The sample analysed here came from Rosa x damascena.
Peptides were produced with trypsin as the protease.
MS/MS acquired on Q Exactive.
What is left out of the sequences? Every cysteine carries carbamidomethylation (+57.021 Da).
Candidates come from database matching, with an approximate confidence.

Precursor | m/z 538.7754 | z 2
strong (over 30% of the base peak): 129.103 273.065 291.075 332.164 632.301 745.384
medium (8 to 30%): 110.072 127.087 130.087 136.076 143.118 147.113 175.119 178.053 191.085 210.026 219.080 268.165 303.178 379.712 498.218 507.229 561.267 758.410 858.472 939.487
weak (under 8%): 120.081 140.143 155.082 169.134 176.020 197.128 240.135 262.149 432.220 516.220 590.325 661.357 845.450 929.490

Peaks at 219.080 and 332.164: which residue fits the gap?
The spacing of 113.084 matches leucine or isoleucine (L/I), whose residue mass is 113.084.

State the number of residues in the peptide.
It contains 9 residues.

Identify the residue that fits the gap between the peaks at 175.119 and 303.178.
Gap: 128.059 | Match: glutamine (Q) | Residue mass: 128.059

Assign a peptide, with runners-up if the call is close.
M[+15.9949]ALLAEEQR [almost certain]

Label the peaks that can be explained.
- y1, 175.119
- y2, 303.178
- y3, 432.220
- y4, 561.267
- y5, 632.301
- y6, 745.384
- y7, 858.472
- b2, 219.080
- b3, 332.164
- b2-CH4SO, 155.082
- b3-CH4SO, 268.165
- a2, 191.085